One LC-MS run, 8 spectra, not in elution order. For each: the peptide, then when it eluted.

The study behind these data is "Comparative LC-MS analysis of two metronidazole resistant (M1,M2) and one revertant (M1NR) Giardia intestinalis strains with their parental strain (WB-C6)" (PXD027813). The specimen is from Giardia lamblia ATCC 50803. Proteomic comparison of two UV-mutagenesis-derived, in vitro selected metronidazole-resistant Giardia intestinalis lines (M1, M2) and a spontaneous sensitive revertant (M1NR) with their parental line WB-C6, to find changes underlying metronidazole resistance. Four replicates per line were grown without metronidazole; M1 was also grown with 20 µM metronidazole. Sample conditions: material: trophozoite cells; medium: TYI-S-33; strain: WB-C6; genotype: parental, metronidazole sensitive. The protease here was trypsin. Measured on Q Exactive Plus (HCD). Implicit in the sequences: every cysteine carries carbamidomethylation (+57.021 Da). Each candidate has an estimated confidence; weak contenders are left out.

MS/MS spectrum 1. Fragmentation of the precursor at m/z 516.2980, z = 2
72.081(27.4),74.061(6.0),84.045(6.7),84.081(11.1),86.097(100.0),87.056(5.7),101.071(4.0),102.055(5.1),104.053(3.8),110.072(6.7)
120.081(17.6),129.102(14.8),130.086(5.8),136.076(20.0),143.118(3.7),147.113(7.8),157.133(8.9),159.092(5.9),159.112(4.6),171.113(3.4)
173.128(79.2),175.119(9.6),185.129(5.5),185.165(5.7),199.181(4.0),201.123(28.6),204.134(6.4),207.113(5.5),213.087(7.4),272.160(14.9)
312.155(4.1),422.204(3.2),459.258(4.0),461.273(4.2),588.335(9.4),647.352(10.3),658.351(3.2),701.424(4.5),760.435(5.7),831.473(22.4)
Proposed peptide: SIALWNTVK 99%
Ion assignments:
| m/z | ion |
|---|---|
| 147.113 | y1 |
| 461.273 | y4 |
| 647.352 | y5 |
| 760.435 | y6 |
| 831.473 | y7 |
| 201.123 | b2 |
| 272.160 | b3 |
| 129.102 | y1-H2O |
| 130.086 | y1-NH3 |
| 173.128 | a2 |
| 157.133 | internal IA-CO |
| 185.129 | internal IA |
| 72.081 | Imm-V |
| 74.061 | Imm-T |
| 84.081 | Imm-K-NH3 |
| 86.097 | Imm-L/I |
| 87.056 | Imm-N |
| 159.092 | Imm-W |
Retention time: 64.6 min

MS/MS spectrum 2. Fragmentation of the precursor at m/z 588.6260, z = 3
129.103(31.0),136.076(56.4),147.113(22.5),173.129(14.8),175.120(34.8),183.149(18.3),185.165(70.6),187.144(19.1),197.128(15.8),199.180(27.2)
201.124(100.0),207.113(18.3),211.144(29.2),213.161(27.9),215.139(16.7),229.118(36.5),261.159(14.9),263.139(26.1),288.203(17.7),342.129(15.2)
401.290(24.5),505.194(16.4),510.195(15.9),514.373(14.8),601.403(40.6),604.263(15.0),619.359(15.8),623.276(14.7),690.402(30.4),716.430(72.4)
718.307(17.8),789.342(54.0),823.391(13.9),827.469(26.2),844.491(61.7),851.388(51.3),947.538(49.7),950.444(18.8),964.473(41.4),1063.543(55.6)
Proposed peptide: DPEYVNAMQDSLLLR 99%
Ion assignments:
| m/z | ion |
|---|---|
| 175.120 | y1 |
| 288.203 | y2 |
| 401.290 | y3 |
| 514.373 | y4 |
| 601.403 | y5 |
| 716.430 | y6 |
| 844.491 | y7 |
| 342.129 | b3 |
| 505.194 | b4 |
| 604.263 | b5 |
| 718.307 | b6 |
| 789.342 | b7 |
| 827.469 | y7-NH3 |
| 136.076 | Imm-Y |
Retention time: 93.3 min

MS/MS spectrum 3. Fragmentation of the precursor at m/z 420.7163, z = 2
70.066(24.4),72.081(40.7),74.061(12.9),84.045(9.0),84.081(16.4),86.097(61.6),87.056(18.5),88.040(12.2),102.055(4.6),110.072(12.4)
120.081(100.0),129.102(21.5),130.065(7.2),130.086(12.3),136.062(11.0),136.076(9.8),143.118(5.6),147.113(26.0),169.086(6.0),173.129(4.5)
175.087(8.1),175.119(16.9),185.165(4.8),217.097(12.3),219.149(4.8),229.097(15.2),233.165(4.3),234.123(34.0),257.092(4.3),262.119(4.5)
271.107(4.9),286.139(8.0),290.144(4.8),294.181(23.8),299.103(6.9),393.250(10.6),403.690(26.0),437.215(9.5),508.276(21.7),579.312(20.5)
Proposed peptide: NFADVFK 99%
Ion assignments:
| m/z | ion |
|---|---|
| 147.113 | y1 |
| 294.181 | y2 |
| 393.250 | y3 |
| 508.276 | y4 |
| 579.312 | y5 |
| 262.119 | b2 |
| 129.102 | y1-H2O |
| 130.086 | y1-NH3 |
| 87.056 | a1 |
| 234.123 | a2 |
| 286.139 | internal ADV |
| 72.081 | Imm-V |
| 84.081 | Imm-K-NH3 |
| 88.040 | Imm-D |
| 120.081 | Imm-F |
Retention time: 63.1 min

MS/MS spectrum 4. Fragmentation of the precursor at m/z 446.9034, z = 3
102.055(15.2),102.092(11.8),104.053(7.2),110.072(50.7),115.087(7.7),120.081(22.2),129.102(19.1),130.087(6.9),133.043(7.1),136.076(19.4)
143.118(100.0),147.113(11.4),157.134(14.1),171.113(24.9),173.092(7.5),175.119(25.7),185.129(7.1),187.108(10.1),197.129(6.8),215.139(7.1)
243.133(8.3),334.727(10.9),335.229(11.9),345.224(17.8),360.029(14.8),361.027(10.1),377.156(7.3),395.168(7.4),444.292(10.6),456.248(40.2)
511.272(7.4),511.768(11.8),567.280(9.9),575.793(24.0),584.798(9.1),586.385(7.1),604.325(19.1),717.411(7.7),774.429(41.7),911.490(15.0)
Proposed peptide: AVEQHGLCVGIR 99%
Ion assignments:
| m/z | ion |
|---|---|
| 175.119 | y1 |
| 345.224 | y3 |
| 444.292 | y4 |
| 604.325 | y5 |
| 717.411 | y6 |
| 774.429 | y7 |
| 911.490 | y8 |
| 456.248 | y8²⁺ |
| 584.798 | y10²⁺ |
| 171.113 | b2 |
| 511.768 | y9-NH3²⁺ |
| 575.793 | y10-H2O²⁺ |
| 143.118 | a2 |
| 377.156 | internal EQH-H2O |
| 395.168 | internal EQH |
| 102.055 | Imm-E |
| 110.072 | Imm-H |
| 133.043 | Imm-C(cam) |
Retention time: 39.0 min

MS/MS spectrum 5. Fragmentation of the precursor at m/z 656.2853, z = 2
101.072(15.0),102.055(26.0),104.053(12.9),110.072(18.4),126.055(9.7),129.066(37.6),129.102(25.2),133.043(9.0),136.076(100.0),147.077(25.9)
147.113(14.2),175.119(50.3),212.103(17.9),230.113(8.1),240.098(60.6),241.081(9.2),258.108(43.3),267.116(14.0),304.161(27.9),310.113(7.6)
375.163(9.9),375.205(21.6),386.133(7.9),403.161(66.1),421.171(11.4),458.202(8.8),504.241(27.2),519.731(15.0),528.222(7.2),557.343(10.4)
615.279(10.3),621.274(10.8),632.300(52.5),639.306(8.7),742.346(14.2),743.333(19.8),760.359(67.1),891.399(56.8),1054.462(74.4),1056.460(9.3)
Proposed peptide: EQYMQQEAER 99%
Ion assignments:
| m/z | ion |
|---|---|
| 175.119 | y1 |
| 304.161 | y2 |
| 504.241 | y4 |
| 632.300 | y5 |
| 760.359 | y6 |
| 891.399 | y7 |
| 1054.462 | y8 |
| 258.108 | b2 |
| 421.171 | b3 |
| 615.279 | y5-NH3 |
| 742.346 | y6-H2O |
| 743.333 | y6-NH3 |
| 240.098 | b2-H2O |
| 241.081 | b2-NH3 |
| 403.161 | b3-H2O |
| 102.055 | a1 |
| 230.113 | a2 |
| 101.072 | Imm-Q |
| 104.053 | Imm-M |
| 136.076 | Imm-Y |
Retention time: 28.2 min

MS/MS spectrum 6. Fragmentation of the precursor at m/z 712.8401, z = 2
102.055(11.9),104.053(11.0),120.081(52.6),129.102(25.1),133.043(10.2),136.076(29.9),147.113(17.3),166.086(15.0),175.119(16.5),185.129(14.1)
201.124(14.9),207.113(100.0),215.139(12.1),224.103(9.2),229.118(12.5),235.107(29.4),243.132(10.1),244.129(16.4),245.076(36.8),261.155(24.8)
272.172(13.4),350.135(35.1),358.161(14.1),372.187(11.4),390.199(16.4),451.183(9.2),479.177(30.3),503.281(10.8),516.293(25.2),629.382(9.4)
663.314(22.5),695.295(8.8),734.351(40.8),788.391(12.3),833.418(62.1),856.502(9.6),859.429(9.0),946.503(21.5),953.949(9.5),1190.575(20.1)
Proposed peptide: SFDEIVACIENK 99%
Ion assignments:
| m/z | ion |
|---|---|
| 147.113 | y1 |
| 261.155 | y2 |
| 390.199 | y3 |
| 503.281 | y4 |
| 663.314 | y5 |
| 734.351 | y6 |
| 833.418 | y7 |
| 946.503 | y8 |
| 1190.575 | y10 |
| 235.107 | b2 |
| 350.135 | b3 |
| 479.177 | b4 |
| 129.102 | y1-H2O |
| 244.129 | y2-NH3 |
| 372.187 | y3-H2O |
| 207.113 | a2 |
| 451.183 | a4 |
| 215.139 | internal EI-CO |
| 243.132 | internal EI |
| 245.076 | internal DE |
| 358.161 | internal DEI |
| 102.055 | Imm-E |
| 120.081 | Imm-F |
| 133.043 | Imm-C(cam) |
Retention time: 86.9 min

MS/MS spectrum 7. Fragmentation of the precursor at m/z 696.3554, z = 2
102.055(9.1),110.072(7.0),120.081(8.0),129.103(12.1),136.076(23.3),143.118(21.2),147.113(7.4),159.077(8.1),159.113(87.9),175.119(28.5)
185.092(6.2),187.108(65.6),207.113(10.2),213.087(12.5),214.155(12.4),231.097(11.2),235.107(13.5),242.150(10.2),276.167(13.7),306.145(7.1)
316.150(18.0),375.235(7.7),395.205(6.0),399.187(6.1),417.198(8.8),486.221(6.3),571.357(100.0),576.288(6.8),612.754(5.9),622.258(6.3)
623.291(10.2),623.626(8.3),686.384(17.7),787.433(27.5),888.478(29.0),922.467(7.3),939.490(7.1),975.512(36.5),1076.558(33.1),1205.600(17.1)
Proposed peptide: SVETSTTDPVVTR 99%
Ion assignments:
| m/z | ion |
|---|---|
| 175.119 | y1 |
| 276.167 | y2 |
| 375.235 | y3 |
| 571.357 | y5 |
| 686.384 | y6 |
| 787.433 | y7 |
| 888.478 | y8 |
| 975.512 | y9 |
| 1076.558 | y10 |
| 1205.600 | y11 |
| 187.108 | b2 |
| 316.150 | b3 |
| 417.198 | b4 |
| 399.187 | b4-H2O |
| 486.221 | b5-H2O |
| 159.113 | a2 |
| 185.092 | internal DP-CO |
| 213.087 | internal DP |
| 231.097 | internal ET |
| 102.055 | Imm-E |
Retention time: 35.3 min

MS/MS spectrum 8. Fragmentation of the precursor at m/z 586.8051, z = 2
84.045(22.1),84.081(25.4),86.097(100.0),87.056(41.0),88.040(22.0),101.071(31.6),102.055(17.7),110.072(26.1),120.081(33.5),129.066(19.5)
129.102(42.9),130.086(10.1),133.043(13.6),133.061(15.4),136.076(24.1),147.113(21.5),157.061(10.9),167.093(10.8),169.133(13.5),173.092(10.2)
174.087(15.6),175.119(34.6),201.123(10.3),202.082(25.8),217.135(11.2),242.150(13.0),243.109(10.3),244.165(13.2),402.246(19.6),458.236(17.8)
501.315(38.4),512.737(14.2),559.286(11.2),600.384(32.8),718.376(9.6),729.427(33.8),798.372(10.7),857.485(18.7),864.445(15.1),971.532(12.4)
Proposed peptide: NSNQEVVNLR 99%
Ion assignments:
| m/z | ion |
|---|---|
| 175.119 | y1 |
| 402.246 | y3 |
| 501.315 | y4 |
| 600.384 | y5 |
| 729.427 | y6 |
| 857.485 | y7 |
| 971.532 | y8 |
| 202.082 | b2 |
| 87.056 | a1 |
| 174.087 | a2 |
| 243.109 | internal NQ |
| 84.045 | Imm-E-H2O |
| 86.097 | Imm-L/I |
| 101.071 | Imm-Q |
| 102.055 | Imm-E |
Retention time: 34.0 min